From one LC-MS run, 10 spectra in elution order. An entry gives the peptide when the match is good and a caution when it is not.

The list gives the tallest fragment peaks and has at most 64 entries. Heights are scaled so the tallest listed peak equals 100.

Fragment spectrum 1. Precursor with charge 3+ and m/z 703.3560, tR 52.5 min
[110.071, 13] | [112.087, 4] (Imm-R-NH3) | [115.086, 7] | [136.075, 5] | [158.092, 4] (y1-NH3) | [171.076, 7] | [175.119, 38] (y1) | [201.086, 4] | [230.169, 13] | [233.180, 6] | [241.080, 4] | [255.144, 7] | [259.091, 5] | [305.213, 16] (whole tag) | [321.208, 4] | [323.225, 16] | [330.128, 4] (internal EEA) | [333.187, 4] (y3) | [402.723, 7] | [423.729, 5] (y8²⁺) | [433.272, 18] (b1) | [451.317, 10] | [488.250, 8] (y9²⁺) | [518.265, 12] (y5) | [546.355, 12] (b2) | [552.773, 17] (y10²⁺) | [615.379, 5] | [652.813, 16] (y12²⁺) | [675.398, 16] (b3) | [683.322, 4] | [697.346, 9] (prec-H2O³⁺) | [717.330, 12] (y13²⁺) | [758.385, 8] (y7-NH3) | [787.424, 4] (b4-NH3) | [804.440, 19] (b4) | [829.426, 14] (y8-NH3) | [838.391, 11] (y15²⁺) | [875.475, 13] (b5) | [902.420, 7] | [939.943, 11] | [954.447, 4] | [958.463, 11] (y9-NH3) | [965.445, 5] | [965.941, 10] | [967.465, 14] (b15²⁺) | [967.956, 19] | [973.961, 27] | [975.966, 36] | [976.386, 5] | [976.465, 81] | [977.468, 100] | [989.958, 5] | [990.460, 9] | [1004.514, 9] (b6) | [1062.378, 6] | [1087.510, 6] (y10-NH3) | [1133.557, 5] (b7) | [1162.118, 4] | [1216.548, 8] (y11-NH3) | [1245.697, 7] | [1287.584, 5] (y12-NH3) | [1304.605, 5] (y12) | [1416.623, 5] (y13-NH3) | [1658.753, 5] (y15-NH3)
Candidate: [TMTpro]-QLEEAEEEATRANASR
Posterior probability: 0.99
Molecular formula: C79[13C]7H143N25[15N]2O34 | Cleavages seen: 11 of 15 | Protein: Myosin-10 (MYH10, P35580) | Neutral mass: 2107.046 Da

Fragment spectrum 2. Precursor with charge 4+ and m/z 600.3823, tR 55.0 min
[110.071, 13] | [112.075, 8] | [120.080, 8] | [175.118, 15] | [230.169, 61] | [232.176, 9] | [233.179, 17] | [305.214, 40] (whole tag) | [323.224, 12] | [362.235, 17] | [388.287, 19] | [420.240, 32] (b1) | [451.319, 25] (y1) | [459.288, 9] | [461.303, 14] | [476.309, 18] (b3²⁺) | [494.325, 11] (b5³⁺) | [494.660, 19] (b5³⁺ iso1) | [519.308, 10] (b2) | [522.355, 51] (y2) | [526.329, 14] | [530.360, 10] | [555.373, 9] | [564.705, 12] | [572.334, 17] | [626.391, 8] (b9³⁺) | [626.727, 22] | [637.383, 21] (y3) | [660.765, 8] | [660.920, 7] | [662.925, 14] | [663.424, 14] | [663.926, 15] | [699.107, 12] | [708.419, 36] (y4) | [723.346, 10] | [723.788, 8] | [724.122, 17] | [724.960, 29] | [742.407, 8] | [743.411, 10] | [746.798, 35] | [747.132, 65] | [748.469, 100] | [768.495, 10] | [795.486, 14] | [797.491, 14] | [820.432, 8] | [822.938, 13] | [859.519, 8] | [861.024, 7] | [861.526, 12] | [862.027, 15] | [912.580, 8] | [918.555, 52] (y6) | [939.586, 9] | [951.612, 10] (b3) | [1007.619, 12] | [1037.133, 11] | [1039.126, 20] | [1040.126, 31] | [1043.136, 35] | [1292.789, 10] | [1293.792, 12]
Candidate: [TMTpro]-DVK[TMTpro]PK[TMTpro]PIADAK[TMTpro]
Posterior probability: 0.99
Molecular formula: C85[13C]28H192N18[15N]8O28 | Cleavages seen: 8 of 10 | Protein: Microtubule-associated protein 4 (MAP4, P27816) | Neutral mass: 2397.500 Da

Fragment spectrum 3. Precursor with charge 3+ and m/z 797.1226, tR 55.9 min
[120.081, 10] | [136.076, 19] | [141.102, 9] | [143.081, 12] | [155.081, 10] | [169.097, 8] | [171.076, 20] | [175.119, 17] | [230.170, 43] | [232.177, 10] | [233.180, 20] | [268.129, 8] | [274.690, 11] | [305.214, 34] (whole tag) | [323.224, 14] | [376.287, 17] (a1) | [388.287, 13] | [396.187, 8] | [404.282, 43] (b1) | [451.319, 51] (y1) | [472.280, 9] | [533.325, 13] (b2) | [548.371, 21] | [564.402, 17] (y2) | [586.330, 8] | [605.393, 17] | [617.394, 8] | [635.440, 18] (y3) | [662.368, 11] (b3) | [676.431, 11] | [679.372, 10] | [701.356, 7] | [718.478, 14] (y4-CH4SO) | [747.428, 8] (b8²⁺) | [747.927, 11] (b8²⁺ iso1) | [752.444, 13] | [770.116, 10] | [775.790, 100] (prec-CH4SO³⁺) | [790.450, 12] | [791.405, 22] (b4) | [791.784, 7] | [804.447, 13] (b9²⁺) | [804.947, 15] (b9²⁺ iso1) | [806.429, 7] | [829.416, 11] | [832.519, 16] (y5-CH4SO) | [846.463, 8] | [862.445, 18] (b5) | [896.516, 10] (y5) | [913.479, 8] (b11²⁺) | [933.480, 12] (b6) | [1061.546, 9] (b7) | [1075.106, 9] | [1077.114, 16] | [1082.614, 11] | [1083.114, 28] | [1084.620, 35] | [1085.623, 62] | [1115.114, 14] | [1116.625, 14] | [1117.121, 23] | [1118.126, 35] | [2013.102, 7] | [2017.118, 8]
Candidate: [TMTpro]-VEEEAAQK[TMTpro]NM[Oxidation]ALK[TMTpro]
Posterior probability: 0.99
Molecular formula: C85[13C]21H180N20[15N]6O32S | Cleavages seen: 12 of 12 | Protein: Myosin-9 (MYH9, P35579) | Neutral mass: 2388.346 Da

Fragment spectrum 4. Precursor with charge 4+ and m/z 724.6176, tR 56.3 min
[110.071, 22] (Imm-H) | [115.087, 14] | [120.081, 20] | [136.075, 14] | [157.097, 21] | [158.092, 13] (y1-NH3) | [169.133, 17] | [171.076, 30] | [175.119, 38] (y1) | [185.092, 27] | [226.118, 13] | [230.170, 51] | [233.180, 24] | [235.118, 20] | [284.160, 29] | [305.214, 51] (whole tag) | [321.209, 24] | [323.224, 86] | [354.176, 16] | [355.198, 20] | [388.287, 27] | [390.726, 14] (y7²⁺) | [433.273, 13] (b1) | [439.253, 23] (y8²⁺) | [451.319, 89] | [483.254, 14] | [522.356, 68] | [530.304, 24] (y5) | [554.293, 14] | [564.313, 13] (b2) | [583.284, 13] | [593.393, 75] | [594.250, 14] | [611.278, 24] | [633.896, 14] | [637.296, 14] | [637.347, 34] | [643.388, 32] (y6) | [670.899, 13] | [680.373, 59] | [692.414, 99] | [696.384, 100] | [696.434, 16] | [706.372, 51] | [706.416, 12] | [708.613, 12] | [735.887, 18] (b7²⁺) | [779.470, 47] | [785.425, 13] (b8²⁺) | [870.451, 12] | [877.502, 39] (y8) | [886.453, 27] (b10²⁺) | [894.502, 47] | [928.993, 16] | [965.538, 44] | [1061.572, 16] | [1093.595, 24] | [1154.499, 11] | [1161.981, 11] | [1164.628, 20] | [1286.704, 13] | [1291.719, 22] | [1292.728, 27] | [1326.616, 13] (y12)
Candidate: [TMTpro]-QMEK[TMTpro]DETVSDC[Carbamidomethyl]SPHIANIGR
Posterior probability: 0.98
Molecular formula: C108[13C]14H201N31[15N]4O41S2 | Cleavages seen: 10 of 19 | Protein: F-actin-capping protein subunit beta (CAPZB, P47756) | Neutral mass: 2894.441 Da

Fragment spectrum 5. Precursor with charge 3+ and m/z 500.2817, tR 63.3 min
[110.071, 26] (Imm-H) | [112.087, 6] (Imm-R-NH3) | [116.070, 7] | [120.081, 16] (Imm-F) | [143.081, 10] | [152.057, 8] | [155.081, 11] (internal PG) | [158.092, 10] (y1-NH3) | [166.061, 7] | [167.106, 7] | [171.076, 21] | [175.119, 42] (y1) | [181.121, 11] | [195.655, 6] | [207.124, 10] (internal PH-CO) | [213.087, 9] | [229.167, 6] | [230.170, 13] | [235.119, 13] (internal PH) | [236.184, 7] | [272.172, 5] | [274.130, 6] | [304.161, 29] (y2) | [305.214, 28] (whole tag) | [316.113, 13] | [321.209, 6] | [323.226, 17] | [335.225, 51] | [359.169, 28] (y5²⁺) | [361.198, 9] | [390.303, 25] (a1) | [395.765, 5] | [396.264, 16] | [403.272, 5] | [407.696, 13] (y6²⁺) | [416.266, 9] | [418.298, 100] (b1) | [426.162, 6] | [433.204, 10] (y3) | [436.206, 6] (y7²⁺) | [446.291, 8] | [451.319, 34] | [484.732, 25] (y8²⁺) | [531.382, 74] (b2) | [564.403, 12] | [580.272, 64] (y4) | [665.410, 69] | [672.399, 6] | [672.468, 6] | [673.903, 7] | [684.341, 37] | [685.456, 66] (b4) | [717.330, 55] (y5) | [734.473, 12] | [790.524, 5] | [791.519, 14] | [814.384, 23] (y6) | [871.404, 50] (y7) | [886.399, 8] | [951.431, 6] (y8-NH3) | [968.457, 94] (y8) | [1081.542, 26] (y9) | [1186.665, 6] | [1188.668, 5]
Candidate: [TMTpro]-ILPGPHFEER
Posterior probability: 0.99
Molecular formula: C63[13C]7H108N16[15N]2O18 | Cleavages seen: 9 of 9 | Protein: Vacuolar protein sorting-associated protein 33A (VPS33A, Q96AX1) | Neutral mass: 1497.823 Da

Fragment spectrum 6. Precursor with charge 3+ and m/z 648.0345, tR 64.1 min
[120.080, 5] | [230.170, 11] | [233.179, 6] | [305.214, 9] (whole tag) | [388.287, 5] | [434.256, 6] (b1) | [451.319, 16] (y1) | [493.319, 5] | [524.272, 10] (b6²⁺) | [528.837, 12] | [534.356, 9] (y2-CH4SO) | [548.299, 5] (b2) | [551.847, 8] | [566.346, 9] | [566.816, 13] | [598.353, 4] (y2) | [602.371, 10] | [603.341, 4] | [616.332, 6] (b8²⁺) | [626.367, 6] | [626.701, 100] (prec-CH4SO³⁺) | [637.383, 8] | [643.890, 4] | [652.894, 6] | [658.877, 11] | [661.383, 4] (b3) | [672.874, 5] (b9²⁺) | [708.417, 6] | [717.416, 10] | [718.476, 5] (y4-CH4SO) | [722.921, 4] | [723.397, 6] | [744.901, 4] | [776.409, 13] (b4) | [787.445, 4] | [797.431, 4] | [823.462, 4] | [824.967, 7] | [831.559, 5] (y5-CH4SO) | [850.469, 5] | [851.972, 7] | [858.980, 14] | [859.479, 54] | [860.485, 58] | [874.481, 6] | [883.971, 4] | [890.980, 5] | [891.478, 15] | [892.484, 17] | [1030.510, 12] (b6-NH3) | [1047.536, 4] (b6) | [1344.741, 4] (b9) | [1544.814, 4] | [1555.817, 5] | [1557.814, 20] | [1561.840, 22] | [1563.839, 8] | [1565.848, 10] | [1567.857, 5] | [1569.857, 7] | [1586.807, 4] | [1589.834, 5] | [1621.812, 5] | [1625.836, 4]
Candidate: [TMTpro]-ENLDRDIALM[Oxidation]K[TMTpro]
Posterior probability: 0.90
Molecular formula: C71[13C]14H146N18[15N]4O26S | Cleavages seen: 8 of 10 | Protein: Prothrombin (F2, P00734) | Neutral mass: 1941.082 Da

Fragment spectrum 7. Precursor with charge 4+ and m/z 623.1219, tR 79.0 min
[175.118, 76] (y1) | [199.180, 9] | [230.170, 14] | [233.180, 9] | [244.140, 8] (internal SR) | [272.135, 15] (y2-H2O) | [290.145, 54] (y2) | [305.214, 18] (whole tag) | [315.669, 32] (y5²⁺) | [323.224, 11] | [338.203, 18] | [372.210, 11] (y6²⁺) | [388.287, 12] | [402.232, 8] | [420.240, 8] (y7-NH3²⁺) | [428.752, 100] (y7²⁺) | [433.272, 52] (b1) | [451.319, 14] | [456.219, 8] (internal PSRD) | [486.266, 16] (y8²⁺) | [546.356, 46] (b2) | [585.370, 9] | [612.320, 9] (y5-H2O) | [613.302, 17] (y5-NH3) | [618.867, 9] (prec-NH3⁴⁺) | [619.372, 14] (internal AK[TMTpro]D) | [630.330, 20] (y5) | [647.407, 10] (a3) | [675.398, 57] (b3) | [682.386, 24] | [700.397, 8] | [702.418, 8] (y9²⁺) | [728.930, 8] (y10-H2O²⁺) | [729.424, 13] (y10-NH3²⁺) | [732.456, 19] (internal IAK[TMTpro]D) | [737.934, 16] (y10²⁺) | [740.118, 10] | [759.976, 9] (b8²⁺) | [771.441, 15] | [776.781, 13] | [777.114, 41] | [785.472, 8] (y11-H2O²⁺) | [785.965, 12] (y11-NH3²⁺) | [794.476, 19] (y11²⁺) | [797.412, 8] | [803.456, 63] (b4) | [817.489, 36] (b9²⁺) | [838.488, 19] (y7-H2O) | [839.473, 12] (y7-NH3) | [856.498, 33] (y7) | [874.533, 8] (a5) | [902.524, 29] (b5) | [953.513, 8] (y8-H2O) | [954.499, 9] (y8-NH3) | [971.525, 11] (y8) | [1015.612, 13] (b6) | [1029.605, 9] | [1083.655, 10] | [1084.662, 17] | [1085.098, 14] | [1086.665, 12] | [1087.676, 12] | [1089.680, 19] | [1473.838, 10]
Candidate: [TMTpro]-QLEQVIAK[TMTpro]DLLPSRDR
Posterior probability: 0.99
Molecular formula: C97[13C]14H191N27[15N]4O32 | Cleavages seen: 13 of 15 | Protein: Fibrinogen alpha chain (FGA, P02671) | Neutral mass: 2488.458 Da

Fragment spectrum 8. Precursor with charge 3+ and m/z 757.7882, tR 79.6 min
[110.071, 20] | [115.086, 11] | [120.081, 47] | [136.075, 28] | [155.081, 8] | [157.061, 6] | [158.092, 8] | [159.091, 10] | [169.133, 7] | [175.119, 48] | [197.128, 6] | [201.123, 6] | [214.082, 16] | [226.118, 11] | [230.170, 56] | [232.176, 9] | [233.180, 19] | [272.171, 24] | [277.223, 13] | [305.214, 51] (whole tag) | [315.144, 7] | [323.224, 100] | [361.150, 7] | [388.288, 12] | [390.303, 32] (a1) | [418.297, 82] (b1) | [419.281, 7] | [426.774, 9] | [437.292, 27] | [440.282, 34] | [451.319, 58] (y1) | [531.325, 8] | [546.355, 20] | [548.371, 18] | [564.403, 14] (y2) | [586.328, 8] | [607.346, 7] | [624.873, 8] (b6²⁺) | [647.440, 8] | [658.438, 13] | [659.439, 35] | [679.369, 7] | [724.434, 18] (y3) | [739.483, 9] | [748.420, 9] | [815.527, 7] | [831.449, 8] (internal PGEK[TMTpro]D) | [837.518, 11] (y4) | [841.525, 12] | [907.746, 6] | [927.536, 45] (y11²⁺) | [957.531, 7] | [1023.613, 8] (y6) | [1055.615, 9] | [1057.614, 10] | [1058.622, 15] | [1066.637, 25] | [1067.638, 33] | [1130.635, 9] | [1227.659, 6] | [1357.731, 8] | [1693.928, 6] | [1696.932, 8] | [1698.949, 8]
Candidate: [TMTpro]-IPGEK[TMTpro]DSVIC[Carbamidomethyl]LK[TMTpro]
Posterior probability: 0.99
Molecular formula: C83[13C]21H178N18[15N]6O28S | Cleavages seen: 6 of 11 | Protein: Complement decay-accelerating factor (CD55, P08174) | Neutral mass: 2270.343 Da

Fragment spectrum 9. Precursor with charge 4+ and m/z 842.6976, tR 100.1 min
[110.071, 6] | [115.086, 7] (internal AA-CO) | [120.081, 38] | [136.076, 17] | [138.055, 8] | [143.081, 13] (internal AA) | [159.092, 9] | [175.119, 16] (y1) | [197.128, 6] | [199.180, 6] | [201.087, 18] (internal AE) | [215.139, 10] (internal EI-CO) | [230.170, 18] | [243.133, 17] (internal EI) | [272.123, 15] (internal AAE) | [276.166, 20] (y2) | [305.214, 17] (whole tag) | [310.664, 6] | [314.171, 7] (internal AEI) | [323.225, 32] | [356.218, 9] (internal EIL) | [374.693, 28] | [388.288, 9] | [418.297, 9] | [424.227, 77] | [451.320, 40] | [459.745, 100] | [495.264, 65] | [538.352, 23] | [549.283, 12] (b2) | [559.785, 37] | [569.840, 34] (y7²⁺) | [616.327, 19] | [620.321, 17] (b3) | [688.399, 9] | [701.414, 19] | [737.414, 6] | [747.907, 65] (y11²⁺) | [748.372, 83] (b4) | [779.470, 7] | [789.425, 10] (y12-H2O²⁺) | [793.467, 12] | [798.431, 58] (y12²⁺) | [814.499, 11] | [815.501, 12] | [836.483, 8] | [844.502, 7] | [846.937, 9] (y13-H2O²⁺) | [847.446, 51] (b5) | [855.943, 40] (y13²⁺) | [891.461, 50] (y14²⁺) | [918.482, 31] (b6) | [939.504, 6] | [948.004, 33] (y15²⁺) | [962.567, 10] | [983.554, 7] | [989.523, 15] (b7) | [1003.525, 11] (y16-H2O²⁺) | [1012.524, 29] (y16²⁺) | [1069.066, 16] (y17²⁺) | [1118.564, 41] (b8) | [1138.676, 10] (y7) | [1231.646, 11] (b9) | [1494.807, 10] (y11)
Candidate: [TMTpro]-EDAQVAAEILEIADTPSGDK[TMTpro]TSLETR
Posterior probability: 0.99
Molecular formula: C131[13C]14H241N33[15N]4O53 | Cleavages seen: 17 of 25 | Protein: Annexin A6 (ANXA6, P08133) | Neutral mass: 3366.761 Da

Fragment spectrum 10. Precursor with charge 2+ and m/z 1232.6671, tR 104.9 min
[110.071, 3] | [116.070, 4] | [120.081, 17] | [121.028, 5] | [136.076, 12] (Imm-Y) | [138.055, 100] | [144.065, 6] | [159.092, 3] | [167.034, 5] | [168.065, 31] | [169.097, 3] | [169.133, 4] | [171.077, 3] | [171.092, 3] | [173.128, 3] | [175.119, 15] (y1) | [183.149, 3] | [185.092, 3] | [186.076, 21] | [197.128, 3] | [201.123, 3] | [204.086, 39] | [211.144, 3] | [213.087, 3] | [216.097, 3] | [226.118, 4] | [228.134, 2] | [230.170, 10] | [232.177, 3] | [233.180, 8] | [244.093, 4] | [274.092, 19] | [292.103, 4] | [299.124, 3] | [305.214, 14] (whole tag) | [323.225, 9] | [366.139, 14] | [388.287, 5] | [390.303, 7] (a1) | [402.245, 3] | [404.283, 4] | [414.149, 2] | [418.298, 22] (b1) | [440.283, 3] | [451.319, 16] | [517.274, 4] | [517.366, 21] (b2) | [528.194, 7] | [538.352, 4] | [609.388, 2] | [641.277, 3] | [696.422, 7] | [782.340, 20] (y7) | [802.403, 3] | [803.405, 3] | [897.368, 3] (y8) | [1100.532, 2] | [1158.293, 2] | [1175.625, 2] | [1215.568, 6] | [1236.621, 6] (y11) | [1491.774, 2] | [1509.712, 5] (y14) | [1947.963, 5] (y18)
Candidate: [TMTpro]-LVPLLDTGDIIIDGGNSEYR
Posterior probability: 0.80
Neutral mass: 2463.320 Da

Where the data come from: Organism(s): Homo sapiens. The protein sample was treated with trypsin for digestion. The instrument in this experiment was Orbitrap Exploris 480; ions were fragmented by HCD.